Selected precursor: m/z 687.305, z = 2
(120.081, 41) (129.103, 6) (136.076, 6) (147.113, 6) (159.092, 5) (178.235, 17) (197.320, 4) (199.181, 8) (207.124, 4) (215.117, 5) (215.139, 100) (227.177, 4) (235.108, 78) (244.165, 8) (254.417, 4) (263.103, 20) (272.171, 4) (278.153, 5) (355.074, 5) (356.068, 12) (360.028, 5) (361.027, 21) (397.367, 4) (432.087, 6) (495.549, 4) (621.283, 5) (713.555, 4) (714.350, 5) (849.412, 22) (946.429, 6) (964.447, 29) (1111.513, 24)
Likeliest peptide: DFFDTNDQLMK, 0.99
PTMs: none; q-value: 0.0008; Residues the ladder does not order: D1-F2, T5-L9
Explained peaks:
  120.081 immonium F
  129.103 y1-H2O
  147.113 y1
  235.108 a2
  263.103 b2
  278.153 y2
  621.283 y10-NH3^2
  849.412 y7
  946.429 y8-H2O
  964.447 y8
  1111.513 y9

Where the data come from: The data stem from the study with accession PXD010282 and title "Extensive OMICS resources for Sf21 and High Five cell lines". The study covers Spodoptera frugiperda and Trichoplusia ni. Sample conditions: strain: High Five; material: cells; extract: tryptic peptides, high pH reversed-phase prefractionated; method: MaxQuant Andromeda peak list, HCD FTMS. The digesting enzyme was trypsin. Where isotope peaks gave a fragment's charge, it was converted to its singly charged m/z.